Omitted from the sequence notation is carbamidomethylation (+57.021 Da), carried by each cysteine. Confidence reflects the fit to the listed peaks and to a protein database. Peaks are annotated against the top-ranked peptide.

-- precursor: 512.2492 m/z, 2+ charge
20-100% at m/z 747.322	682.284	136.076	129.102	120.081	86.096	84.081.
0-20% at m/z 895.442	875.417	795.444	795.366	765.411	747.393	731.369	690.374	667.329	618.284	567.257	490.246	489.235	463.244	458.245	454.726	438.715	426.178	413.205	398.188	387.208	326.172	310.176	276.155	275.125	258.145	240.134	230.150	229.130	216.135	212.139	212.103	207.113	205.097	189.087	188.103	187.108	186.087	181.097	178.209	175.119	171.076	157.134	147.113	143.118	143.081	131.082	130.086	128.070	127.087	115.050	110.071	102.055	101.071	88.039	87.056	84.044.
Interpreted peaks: none made
Best hit: no reliable match

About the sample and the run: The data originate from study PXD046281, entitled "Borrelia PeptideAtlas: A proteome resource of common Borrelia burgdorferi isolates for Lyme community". Origin (species): Borreliella burgdorferi. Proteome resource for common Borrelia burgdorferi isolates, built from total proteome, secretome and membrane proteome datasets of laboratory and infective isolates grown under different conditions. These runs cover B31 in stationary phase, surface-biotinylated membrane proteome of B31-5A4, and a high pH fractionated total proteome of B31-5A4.